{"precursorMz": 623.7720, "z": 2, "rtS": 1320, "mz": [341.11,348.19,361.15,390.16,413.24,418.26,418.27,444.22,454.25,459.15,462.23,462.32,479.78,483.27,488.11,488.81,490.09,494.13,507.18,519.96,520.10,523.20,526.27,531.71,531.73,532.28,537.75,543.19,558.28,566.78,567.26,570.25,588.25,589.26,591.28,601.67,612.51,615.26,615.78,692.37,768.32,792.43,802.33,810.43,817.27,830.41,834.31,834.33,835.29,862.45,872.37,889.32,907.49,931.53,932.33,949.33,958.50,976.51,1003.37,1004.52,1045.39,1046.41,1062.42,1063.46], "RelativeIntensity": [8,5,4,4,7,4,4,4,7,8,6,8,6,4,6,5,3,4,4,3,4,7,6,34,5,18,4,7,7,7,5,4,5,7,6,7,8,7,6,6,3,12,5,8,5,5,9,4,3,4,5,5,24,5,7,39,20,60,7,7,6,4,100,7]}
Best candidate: ALIDY[Phospho]ENSNK, probability 0.99
PTMs: phosphorylation on Y5 | Calculated monoisotopic mass: 1245.5278 Da | Precursor mass error: +1.3 ppm | Explained intensity: 40% | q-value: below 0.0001 | Source protein: Sorting nexin-5 (SNX5, Q9Y5X3) | Residues: 315-324 | Taxon: Homo sapiens | Precursor neutral mass: 1245.529 Da
Peak labels: 1062.42 is y(8), 949.33 is y(7), 531.71 is y(8)^2+, 834.31 is y(6), 615.26 is parent-NH3^2+, 413.24 is b(4), 523.20 is y(8)-NH3^2+, 462.23 is y(4), 591.28 is y(5), 1045.39 is y(8)-NH3, 488.11 is DY[Phospho]E internal, 348.19 is y(3), 817.27 is y(6)-NH3, 588.25 is y(9)^2+, 444.22 is y(4)-H2O

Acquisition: The sample was obtained from Homo sapiens. Proteins were cut into peptides with trypsin.